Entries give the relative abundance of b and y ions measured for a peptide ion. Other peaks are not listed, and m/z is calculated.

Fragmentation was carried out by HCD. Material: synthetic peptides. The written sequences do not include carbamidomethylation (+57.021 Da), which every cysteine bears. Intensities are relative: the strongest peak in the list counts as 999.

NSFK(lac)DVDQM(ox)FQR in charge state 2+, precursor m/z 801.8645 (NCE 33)
    175.12 999 y1
    202.08 414 b2
    303.18 221 y2
    349.15 362 b3
    450.25 232 y3
    597.28 160 y4
    725.34 475 y5
    840.37 396 y6
    939.44 365 y7
    1054.46 861 y8
    1254.58 271 y9
    1401.65 159 y10

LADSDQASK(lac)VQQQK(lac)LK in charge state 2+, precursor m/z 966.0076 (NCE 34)
    147.11 118 y1
    185.13 260 b2
    260.20 278 y2
    300.16 253 b3
    387.19 108 b4
    460.31 598 y3
    502.21 253 b5
    572.34 44 y8 2+
    588.37 328 y4
    630.27 156 b6
    701.31 117 b7
    716.43 419 y5
    844.49 667 y6
    943.56 870 y7
    1143.67 361 y8
    1230.71 999 y9
    1301.74 663 y10
    1429.80 107 y11
    1544.83 92 y12

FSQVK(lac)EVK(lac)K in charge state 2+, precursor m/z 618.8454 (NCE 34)
    147.11 644 y1
    235.11 174 b2
    347.23 748 y2
    363.17 178 b3
    388.23 72 y5 2+
    437.77 70 y6 2+
    446.30 342 y3
    462.23 122 b4
    575.34 798 y4
    775.46 999 y5
    791.39 79 b6
    874.52 727 y6
    890.46 44 b7
    1002.58 228 y7
    1089.61 267 y8

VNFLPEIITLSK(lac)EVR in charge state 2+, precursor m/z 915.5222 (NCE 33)
    175.12 45 y1
    214.12 606 b2
    274.19 40 y2
    361.19 451 b3
    403.23 16 y3
    474.27 19 b4
    571.32 2 b5
    603.35 23 y4
    678.89 18 y11 2+
    690.38 77 y5
    700.37 8 b6
    735.43 4 y12 2+
    803.46 57 y6
    813.45 5 b7
    904.51 178 y7
    1017.59 172 y8
    1027.58 3 b9
    1130.68 93 y9
    1259.72 50 y10
    1356.77 999 y11
    1469.86 46 y12
    1616.93 21 y13

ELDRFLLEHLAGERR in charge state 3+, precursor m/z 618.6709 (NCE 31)
    175.12 31 y1
    243.13 49 b2
    259.15 4 y4 2+
    331.17 999 b5 2+
    351.21 36 y6 2+
    387.71 113 b6 2+
    444.25 49 b7 2+
    508.77 107 b8 2+
    540.80 28 y9 2+
    577.30 45 b9 2+
    588.32 27 y5
    597.34 50 y10 2+
    633.85 8 b10 2+
    669.36 8 b11 2+
    670.88 7 y11 2+
    774.41 71 b6
    840.45 21 b14 2+
    887.50 17 b7
    967.51 4 y8
    1016.54 21 b8
    1080.59 2 y9

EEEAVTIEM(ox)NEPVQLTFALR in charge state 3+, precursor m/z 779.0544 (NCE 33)
    175.12 117 y1
    259.09 107 b2
    288.20 56 y2
    359.24 85 y3
    388.14 87 b3
    459.17 93 b4
    506.31 134 y4
    522.81 48 y9 2+
    558.24 41 b5
    607.36 238 y5
    659.29 30 b6
    720.44 252 y6
    772.37 11 b7
    848.50 370 y7
    901.41 13 b8
    947.57 94 y8
    1044.62 999 y9
    1173.66 68 y10
    1287.71 58 y11

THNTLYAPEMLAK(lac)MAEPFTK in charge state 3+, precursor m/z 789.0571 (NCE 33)
    147.11 505 y1
    239.11 99 b2
    248.16 199 y2
    311.17 73 y5 2+
    395.23 105 y3
    401.20 58 b7 2+
    492.28 999 y4
    514.25 87 b9 2+
    567.29 142 b5
    604.32 57 y10 2+
    621.32 200 y5
    692.36 361 y6
    730.35 235 b6
    801.39 469 b7
    823.40 393 y7
    1023.52 259 y8
    1027.48 245 b9
    1094.56 272 y9
    1158.52 174 b10
    1342.65 130 b12

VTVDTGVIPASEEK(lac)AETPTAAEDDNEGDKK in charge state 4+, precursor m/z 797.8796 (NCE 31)
    147.11 617 y1
    201.12 470 b2
    269.13 179 y7 3+
    275.21 152 y2
    300.19 201 b3
    403.19 110 y7 2+
    447.26 134 y4
    516.27 18 b5
    573.29 685 b6
    576.30 21 y5
    596.26 91 y11 2+
    672.36 212 b7
    690.34 945 y6
    695.31 723 y13 2+
    745.83 492 y14 2+
    785.44 261 b8
    810.36 167 y15 2+
    839.72 69 y23 3+
    845.87 999 y16 2+
    920.40 214 y8
    945.93 232 y17 2+
    1049.44 375 y9
    1118.49 138 y20 2+
    1120.48 216 y10
    1154.01 147 y21 2+
    1191.51 212 y11
    1202.54 263 y22 2+
    1292.56 42 y12
    1387.65 32 y26 2+
    1389.61 456 y13
    1494.69 33 y28 2+
    1619.70 244 y15
    1690.74 77 y16

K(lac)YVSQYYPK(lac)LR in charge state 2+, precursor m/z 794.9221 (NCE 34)
    175.12 210 y1
    288.20 69 y2
    364.19 452 b2
    463.26 317 b3
    488.32 24 y3
    550.29 20 b4
    585.37 478 y4
    678.35 17 b5
    748.44 278 y5
    841.41 16 b6
    911.50 403 y6
    1039.56 305 y7
    1126.59 999 y8
    1225.66 664 y9
    1388.72 151 y10

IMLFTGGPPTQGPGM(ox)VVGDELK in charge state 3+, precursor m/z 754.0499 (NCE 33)
    147.11 998 y1
    245.13 999 b2
    260.20 547 y2
    358.22 350 b3
    389.24 449 y3
    559.28 267 y11 2+
    561.29 530 y5
    660.36 377 y6
    720.37 269 b7
    759.42 299 y7
    1060.53 354 y10
    1117.56 468 y11